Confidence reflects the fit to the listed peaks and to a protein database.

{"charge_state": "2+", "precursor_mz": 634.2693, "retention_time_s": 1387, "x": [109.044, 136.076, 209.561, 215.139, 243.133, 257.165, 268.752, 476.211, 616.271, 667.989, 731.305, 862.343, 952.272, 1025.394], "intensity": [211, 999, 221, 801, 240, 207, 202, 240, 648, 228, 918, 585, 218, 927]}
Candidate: EIYMDYYDR, probability 99%
Mods: none | Explained intensity: 77% | Backbone bonds with an ion: 4 of 8 | Stretches of unproven order: E1-I2, Y6-R9
Marked peaks:
y4: 616.271
y5: 731.305
y6: 862.343
y7: 1025.394
b2: 243.133
a2: 215.139
imm Y: 136.076

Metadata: The sample was taken from Eubacterium maltosivorans. Experimental condition: material: cells; medium: basal medium with 2.5 g/L peptone and 2.5 g/L yeast extract; treatment: carnitine; dose: 20 mM; time: late exponential phase. The digest was prepared with trypsin. Acquisition details: instrument Orbitrap Exploris 480, fragmentation HCD.